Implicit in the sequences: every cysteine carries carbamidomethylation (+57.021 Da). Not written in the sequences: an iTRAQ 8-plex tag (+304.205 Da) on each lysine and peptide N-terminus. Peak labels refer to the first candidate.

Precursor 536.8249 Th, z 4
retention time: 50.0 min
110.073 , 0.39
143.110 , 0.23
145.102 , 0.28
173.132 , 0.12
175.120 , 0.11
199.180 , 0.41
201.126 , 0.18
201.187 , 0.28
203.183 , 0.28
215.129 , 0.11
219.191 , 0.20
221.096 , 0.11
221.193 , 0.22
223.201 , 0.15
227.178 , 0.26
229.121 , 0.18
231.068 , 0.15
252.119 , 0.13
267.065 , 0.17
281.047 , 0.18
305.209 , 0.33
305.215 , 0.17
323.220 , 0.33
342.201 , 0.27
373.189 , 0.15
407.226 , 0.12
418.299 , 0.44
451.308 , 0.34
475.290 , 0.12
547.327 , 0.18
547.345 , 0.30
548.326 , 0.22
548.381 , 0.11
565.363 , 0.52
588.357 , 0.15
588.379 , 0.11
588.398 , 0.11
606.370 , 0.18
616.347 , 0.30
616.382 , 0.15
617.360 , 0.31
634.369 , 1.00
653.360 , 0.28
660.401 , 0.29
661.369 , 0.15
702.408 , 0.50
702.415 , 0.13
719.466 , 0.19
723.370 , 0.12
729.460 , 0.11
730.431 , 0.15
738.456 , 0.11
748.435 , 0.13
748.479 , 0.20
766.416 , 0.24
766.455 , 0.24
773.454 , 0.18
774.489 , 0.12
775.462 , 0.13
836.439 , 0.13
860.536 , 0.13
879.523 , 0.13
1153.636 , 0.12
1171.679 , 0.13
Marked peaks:
- y2 +NK, 565.363
- y3 +H, 702.415
- y7, 1171.679
- b1 +L, 418.299
- b2 +E, 547.345
- b3 +S, 634.369
- b5 +LL, 860.536
- y2-17, 548.326
- y4-17(2+), 407.226
- a3, 606.370
- int(LLD), 342.201
- immonium H, 110.073
- whole tag, 305.215
Top hit: LESLLLLDLQHNK - 99%
Formula: C83[13C]14H166N24[15N]2O27
Precursor error: -5.6 ppm
Matched intensity: 29%
Cleavages seen: 7 of 12
Protein: LRRNT domain-containing protein (PRELP, A0ABI7XYS0)
Protein positions: 191-203
Precursor neutral mass: 2143.270 Da
Residues the ladder does not order: L7-Q10, N12-K13

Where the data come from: The sample originates from Felis catus. Recorded for this sample: time: 7 days post-infection. Digestion enzyme: trypsin. Source instrument: TripleTOF 5600.